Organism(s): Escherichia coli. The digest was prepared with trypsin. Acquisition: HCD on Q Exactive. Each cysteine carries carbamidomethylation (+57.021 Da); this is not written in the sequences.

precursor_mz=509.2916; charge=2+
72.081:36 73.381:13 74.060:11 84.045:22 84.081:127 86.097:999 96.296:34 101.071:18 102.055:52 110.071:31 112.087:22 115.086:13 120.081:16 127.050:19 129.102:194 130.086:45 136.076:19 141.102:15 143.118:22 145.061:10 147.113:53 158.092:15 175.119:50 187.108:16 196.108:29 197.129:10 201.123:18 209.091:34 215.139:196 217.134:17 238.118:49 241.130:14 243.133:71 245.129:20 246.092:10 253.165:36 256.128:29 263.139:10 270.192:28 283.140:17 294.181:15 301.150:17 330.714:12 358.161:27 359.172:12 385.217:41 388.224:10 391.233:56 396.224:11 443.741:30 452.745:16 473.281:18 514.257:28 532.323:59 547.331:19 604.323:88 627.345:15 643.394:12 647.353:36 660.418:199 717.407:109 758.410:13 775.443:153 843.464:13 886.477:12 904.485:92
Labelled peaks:
147.11	y1 +K
294.18	y2 +F
391.23	y3 +P
547.33	y4 +R
660.42	y5 +L
330.71	y5²⁺
775.44	y6 +D
388.22	y6²⁺
904.49	y7 +E
452.75	y7²⁺
243.13	b2 +IE
358.16	b3 +D
627.35	b5 +LR
129.10	y1-H2O
130.09	y1-NH3
643.39	y5-NH3
758.41	y6-NH3
886.48	y7-H2O
443.74	y7-H2O²⁺
215.14	a2
217.13	PF-CO internal
245.13	PF internal
270.19	LR internal
385.22	DLR internal
84.05	imm(E-H2O)
84.08	imm(K-NH3)
86.10	imm(L/I)
102.06	imm(E)
112.09	imm(R-NH3)
120.08	imm(F)
Suggested sequence: IEDLRPFK
Confidence in the match: 0.99
Formula: C47H76N12O13
Calculated mass: 1016.5655 Da
Bonds covered: 7 of 7
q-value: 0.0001
Observed mass: 1016.569 Da